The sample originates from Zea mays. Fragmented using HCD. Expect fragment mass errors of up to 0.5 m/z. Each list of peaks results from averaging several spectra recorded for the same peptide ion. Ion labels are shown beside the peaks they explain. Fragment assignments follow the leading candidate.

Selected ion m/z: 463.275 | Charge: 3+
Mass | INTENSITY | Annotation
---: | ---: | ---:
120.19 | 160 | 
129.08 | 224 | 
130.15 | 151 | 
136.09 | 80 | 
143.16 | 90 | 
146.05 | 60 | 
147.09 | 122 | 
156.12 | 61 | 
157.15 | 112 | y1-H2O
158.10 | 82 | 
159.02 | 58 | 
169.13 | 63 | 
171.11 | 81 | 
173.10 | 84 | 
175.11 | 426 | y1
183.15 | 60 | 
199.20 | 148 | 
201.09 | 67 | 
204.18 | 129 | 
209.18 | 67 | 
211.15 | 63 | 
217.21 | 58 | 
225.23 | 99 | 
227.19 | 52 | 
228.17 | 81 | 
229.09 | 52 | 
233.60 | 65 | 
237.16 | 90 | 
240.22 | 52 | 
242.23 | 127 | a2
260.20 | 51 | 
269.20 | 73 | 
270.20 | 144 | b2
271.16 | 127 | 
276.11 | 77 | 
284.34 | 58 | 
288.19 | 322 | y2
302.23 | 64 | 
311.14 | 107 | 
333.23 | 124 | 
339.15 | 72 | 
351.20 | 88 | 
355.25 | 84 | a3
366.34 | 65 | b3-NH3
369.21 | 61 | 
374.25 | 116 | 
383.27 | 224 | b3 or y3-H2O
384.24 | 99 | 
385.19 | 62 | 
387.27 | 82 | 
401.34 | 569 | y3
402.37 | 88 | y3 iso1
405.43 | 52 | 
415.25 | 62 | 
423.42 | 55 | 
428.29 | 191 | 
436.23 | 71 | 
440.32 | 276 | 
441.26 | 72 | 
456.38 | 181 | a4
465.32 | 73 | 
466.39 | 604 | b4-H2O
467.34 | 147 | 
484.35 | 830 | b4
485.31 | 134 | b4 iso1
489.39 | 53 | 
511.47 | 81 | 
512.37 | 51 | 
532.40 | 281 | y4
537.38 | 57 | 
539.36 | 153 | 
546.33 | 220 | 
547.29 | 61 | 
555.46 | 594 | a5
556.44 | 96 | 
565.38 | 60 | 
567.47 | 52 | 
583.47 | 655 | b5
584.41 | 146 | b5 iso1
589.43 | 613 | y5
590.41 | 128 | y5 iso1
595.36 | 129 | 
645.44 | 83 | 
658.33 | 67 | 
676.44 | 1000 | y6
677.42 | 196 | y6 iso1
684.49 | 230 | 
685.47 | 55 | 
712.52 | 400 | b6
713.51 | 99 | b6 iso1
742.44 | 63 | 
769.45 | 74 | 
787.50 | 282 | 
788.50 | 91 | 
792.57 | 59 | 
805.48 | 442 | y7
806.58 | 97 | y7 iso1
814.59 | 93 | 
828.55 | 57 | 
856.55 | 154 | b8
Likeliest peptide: RLLTVESGMLLR (99%)
Calculated mass: 1386.8017 Da; Share of listed intensity explained: 56%; Bonds covered: 9 of 11; Order not shown by the fragments: R1-L2, L3-T4